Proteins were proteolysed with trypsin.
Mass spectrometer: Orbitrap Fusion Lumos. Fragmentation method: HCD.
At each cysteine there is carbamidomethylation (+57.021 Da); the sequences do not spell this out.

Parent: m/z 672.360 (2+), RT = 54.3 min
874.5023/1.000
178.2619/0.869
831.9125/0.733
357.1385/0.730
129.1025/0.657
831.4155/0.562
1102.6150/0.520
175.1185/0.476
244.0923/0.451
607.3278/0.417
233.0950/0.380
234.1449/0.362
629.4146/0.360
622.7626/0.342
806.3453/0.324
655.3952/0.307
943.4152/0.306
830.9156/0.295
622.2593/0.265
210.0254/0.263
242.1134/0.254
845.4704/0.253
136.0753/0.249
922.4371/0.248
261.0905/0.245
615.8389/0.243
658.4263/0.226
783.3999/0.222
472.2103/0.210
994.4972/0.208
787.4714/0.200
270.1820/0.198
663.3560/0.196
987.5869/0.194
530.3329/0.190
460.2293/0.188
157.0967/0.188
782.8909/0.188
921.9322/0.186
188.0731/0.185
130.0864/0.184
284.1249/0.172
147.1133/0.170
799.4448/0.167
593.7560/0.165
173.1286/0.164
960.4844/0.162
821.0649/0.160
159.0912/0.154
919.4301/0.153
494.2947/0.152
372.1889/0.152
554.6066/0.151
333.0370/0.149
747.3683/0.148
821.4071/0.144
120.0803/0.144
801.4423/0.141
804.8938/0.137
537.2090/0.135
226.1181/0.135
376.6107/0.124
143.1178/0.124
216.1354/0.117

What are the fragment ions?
{"175.1185": "y1", "242.1134": "b2", "357.1385": "b3", "494.2947": "y8^2+", "530.3329": "y4", "607.3278": "y10-17^2+", "615.8389": "y10^2+", "658.4263": "y5", "663.3560": "prec-18^2+", "787.4714": "y6", "874.5023": "y7", "987.5869": "y8", "1102.6150": "y9"}

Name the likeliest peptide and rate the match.
1) [+42.0106]-AQDLSEKELLR - confident

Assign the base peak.
The signal at m/z 874.5023 corresponds to y7, namely the last 7 residues (SEKELLR), charge 1+.